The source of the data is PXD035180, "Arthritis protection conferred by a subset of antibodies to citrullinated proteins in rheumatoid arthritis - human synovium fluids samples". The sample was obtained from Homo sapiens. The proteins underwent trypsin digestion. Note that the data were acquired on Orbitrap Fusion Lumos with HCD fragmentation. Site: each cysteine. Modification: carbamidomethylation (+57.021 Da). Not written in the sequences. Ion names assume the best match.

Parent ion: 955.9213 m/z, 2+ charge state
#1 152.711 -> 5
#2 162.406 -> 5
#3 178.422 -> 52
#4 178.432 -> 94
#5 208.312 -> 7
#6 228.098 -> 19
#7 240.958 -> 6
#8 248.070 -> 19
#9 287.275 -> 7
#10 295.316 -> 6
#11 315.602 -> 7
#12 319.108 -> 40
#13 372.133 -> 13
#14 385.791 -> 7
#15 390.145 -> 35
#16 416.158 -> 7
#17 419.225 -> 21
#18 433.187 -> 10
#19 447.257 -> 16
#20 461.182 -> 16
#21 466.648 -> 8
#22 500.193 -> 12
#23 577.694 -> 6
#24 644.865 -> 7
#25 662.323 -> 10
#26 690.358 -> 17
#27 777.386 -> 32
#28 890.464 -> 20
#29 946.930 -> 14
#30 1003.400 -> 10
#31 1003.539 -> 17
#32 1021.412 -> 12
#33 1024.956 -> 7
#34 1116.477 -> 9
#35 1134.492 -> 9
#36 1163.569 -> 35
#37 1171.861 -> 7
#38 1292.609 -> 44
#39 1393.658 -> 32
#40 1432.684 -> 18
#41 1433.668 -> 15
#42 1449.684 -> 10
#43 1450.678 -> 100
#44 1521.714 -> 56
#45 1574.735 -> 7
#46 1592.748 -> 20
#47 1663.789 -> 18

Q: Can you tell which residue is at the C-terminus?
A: K = lysine.

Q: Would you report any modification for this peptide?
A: Yes, the peptide carries formylation on S12.

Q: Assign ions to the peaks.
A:
- y4, 419.225
- y6 +GW, 662.323
- y9 +LIS(fo), 1003.539
- y10 +C, 1163.569
- y11 +E, 1292.609
- y12 +T, 1393.658
- y13 +G, 1450.678
- y14 +A, 1521.714
- y15 +A, 1592.748
- y16 +A, 1663.789
- b2 +SC, 248.070
- b3 +A, 319.108
- b4 +A, 390.145
- b5 +A, 461.182
- b10, 1021.412
- b11 +I, 1134.492
- y13-H2O, 1432.684
- y13-NH3, 1433.668
- y15-H2O, 1574.735
- b4-H2O, 372.133
- b6-H2O, 500.193
- b10-H2O, 1003.400
- b11-H2O, 1116.477
- a5, 433.187
- precursor-H2O²⁺, 946.930
- int(S(fo)GWG), 416.158

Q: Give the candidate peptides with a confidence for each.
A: SCAAAGTECLIS(fo)GWGNTK
Match confidence: 90%
Close rivals: none close

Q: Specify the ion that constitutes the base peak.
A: That's y13 at m/z 1450.678, in other words the last 13 residues (GTECLISGWGNTK), charge 1+.

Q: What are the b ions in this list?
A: b2, b3, b4, b5, b10 and b11.